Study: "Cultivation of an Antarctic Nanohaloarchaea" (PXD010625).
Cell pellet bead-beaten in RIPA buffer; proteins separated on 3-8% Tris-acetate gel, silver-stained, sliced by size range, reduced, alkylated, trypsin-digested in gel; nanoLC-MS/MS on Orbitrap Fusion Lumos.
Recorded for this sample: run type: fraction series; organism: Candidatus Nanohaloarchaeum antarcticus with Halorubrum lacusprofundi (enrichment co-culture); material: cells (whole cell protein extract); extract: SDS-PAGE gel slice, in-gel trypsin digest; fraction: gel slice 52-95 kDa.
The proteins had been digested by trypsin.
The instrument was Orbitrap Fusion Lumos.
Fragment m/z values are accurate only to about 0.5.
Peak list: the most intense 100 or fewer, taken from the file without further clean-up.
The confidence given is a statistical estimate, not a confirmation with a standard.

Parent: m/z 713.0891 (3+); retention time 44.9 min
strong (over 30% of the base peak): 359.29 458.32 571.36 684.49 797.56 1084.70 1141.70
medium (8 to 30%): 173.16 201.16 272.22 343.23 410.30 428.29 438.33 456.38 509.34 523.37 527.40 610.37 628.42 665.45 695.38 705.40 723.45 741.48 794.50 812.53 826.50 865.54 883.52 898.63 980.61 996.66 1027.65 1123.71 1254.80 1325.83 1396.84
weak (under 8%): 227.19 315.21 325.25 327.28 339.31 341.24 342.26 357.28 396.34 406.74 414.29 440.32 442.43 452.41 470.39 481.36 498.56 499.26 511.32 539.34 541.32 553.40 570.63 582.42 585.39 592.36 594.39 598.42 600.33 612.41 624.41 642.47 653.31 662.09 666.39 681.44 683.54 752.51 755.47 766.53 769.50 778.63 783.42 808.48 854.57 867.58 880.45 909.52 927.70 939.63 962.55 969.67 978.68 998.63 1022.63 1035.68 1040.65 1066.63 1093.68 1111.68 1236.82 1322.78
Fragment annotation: 1141.70 (y11), 684.49 (y6), 571.36 (y5), 458.32 (y4), 359.29 (y3), 797.56 (y7), 1084.70 (y10), 898.63 (y8), 723.45 (b8-H2O), 1254.80 (y12), 343.23 (b4), 865.54 (b10-H2O), 883.52 (b10), 610.37 (b7-H2O), 1325.83 (y13), 794.50 (b9-H2O), 812.53 (b9), 173.16 (a2), 1123.71 (y11-H2O), 201.16 (b2), 1396.84 (y14), 456.38 (b5), 428.29 (a5), 509.34 (b6-H2O), 527.40 (b6), 1027.65 (y9), 996.66 (b11), 438.33 (b5-H2O), 272.22 (b3), 628.42 (b7), 741.48 (b8), 978.68 (b11-H2O), 440.32 (y4-H2O), 342.26 (y3-NH3), 755.47 (y15++), 1322.78 (b15-H2O), 1236.82 (y12-H2O), 553.40 (y5-H2O), 1066.63 (y10-H2O), 341.24 (y3-H2O), 325.25 (b4-H2O), 1035.68 (b12-H2O)
ID: TVAAIATIAAIGGETLILVPSR
Match probability: 99%
Alternatives: -
Modifications: none
Formula: C96H169N25O29
Calculated monoisotopic mass: 2136.2518 Da
Precursor error: -3.0 ppm
Bond coverage: 18 of 21
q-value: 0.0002